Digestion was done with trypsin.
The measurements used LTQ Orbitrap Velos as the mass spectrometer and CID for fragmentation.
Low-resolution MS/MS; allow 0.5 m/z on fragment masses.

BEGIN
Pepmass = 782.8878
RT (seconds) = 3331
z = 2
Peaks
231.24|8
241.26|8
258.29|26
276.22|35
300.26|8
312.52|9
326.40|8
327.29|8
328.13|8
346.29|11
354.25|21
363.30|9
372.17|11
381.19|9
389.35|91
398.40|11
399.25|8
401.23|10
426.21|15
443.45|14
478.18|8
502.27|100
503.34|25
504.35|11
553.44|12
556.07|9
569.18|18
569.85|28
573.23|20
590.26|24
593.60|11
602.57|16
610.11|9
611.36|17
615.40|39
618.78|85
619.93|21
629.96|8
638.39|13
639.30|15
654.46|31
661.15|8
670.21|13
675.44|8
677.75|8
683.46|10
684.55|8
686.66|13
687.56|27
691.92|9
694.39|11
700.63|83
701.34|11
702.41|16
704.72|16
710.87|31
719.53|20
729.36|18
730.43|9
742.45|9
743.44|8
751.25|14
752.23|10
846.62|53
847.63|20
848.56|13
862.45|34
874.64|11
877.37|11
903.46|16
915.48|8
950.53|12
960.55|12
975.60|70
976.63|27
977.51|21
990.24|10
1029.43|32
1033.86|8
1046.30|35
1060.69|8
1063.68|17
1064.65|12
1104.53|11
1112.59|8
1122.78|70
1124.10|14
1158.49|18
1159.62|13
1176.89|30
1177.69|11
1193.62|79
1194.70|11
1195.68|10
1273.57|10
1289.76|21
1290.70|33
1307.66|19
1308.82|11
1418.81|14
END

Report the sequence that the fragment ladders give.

From precursor m/z 782.8878 and charge 2+, the neutral mass comes to 1563.761 Da.

For the y series, read from the C-terminus and start from water plus a proton (19.018):
y2 276.22: +257.20 = a mass that would fit A + W, or C(+57.02) + P, or E + K/Q, or R + T
y3 389.35: +113.13 = L/I
y4 502.27: +112.92 = L/I
y5 615.40: +113.13 = L/I
y6 686.66: +71.26 = A
y7 846.62: +159.96 = C(+57.02)
y8 975.60: +128.98 = E
y9 1122.78: +147.18 = tentatively F, or M(+15.99)
y10 1193.62: +70.84 = A
y11 1307.66: +114.04 = N
Going from the last y ion to the whole peptide (MH+): 257.11 = a mass that would fit A + W, or C(+57.02) + P, or E + K/Q, or R + T

The b ions, taken from the N-terminus, build up from a proton (1.007):
b(n) 258.29: +257.28 = a mass that would fit A + W, or C(+57.02) + P, or E + K/Q, or R + T
b(n) 372.17: +113.88 = N
b(n) 443.45: +71.28 = A
b(n) 590.26: +146.81 = tentatively F, or M(+15.99)
b(n) 719.53: +129.27 = E
b(n) 950.53: +231.00 = a mass that would fit A + C(+57.02)
b(n) 1063.68: +113.15 = L/I
b(n) 1289.76: +226.08 = a mass that would fit E + P, or L/I + L/I
b(n) 1418.81: +129.05 = E
The last b ion falls 127.95 short of MH+ minus water, which corresponds to K/Q

The steps fix (257.28 Da)NA(146.81 Da)EC[+57.0215]ALLLE(K/Q), where a mass stands for residues that they leave open. L = Leu or Ile.

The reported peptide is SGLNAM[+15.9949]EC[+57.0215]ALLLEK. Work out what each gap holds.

257.28: SGL, 257.138 by calculation
146.81: M[+15.9949], 147.035 by calculation
The peptide's calculated mass is 1563.764 Da.

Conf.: 0.99
Assigned peaks: 241.26 b(3)-NH3, 258.29 b(3), 276.22 y(2), 354.25 b(4)-H2O, 372.17 b(4), 389.35 y(3), 426.21 b(5)-NH3, 443.45 b(5), 502.27 y(4), 503.34 y(4) isotope, 573.23 b(6)-NH3, 590.26 b(6), 615.40 y(5), 654.46 y(11)^2+, 686.66 y(6), 701.34 b(7)-H2O, 710.87 y(12)^2+, 719.53 b(7), 846.62 y(7), 847.63 y(7) isotope, 950.53 b(9), 975.60 y(8), 976.63 y(8) isotope, 1063.68 b(10), 1064.65 b(10) isotope, 1122.78 y(9), 1193.62 y(10), 1194.70 y(10) isotope, 1289.76 b(12), 1307.66 y(11), 1308.82 y(11) isotope, 1418.81 b(13)